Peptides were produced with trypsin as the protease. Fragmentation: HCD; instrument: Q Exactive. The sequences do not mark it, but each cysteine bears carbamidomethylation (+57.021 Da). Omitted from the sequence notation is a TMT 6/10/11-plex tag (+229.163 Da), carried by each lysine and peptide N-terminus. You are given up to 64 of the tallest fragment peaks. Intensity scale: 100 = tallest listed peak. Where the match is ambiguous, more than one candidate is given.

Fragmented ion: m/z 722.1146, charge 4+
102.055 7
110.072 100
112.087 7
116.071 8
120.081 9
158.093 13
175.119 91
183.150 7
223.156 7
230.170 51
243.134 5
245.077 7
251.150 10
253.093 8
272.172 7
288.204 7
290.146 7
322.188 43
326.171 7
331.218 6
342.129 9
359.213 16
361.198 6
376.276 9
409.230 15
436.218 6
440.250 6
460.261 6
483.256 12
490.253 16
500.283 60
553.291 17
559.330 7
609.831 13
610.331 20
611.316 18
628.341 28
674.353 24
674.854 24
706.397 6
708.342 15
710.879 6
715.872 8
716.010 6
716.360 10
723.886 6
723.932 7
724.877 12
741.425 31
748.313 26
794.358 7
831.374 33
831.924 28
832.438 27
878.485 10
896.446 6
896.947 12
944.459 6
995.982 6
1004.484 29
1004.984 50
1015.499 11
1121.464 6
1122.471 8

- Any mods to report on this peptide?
  No.

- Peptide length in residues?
  Number of residues: 20.

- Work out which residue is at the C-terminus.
  Arginine (R)

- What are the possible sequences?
  ENCDKLETVDETDHLQPLDR (confidence 0.99)

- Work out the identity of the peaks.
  [(102.06, "imm. E"), (110.07, "imm. H"), (112.09, "imm. R-NH3"), (158.09, "y1-NH3"), (175.12, "y1"), (223.16, "int HL-CO"), (230.17, "tag ion"), (243.13, "int LE"), (245.08, "int DE"), (251.15, "int HL"), (253.09, "int DH"), (290.15, "y2"), (326.17, "int PLD"), (331.22, "a1"), (359.21, "b1"), (483.26, "y4-NH3"), (500.28, "y4"), (553.29, "b5++"), (609.83, "b6++"), (610.33, "y5-H2O"), (611.32, "y5-NH3"), (628.34, "y5"), (674.35, "b7++"), (674.85, "b7++ isotope"), (715.87, "b8-H2O++"), (716.36, "b8-NH3++"), (724.88, "b8++"), (741.43, "y6"), (748.31, "b4"), (831.92, "b10++"), (878.49, "y7"), (896.45, "b11++"), (896.95, "b11++ isotope"), (1004.48, "b13++"), (1004.98, "b13++ isotope")]

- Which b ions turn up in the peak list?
  b1, b4, b5, b6, b7, b8, b10, b11 and b13.

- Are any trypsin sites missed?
  Yes, 1; the enzyme did not cut after K5.

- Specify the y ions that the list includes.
  y1, y2, y4, y5, y6 and y7.